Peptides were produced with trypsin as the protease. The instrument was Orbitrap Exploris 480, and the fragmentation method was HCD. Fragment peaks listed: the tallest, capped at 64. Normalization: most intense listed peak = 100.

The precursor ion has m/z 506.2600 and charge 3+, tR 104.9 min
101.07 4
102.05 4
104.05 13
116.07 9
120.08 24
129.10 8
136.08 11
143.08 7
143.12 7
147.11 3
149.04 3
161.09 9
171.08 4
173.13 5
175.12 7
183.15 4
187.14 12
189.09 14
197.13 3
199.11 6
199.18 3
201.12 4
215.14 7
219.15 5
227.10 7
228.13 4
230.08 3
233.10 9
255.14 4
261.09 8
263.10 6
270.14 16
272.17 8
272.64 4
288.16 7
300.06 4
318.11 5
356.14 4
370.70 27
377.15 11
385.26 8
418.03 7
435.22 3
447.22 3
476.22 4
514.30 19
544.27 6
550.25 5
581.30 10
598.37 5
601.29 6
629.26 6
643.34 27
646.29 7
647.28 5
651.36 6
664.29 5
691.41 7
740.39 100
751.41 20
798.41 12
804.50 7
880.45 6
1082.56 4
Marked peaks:
ion	m/z
Imm-E	102.05
Imm-F	120.08
a2	161.09
b2-H2O	171.08
internal-TV-CO	173.13
y1	175.12
b2	189.09
internal-PE-CO	199.11
internal-TV	201.12
internal-PE	227.10
internal-NL	228.13
internal-DN	230.08
y2-NH3	255.14
internal-FD	263.10
b3-H2O	270.14
y2	272.17
b3	288.16
internal-PEE	356.14
y6 2+	370.70
internal-FDN	377.15
y3	385.26
b4	435.22
y4	514.30
b5	550.25
y5	643.34
b6-H2O	646.29
b6-NH3	647.28
b6	664.29
y6	740.39
Possible peptides:
1. STVFDNLPEELPR (prob. 0.99)
Molecular formula: C67H105N17O23 | Precursor error: +0.8 ppm | Share of listed intensity explained: 60% | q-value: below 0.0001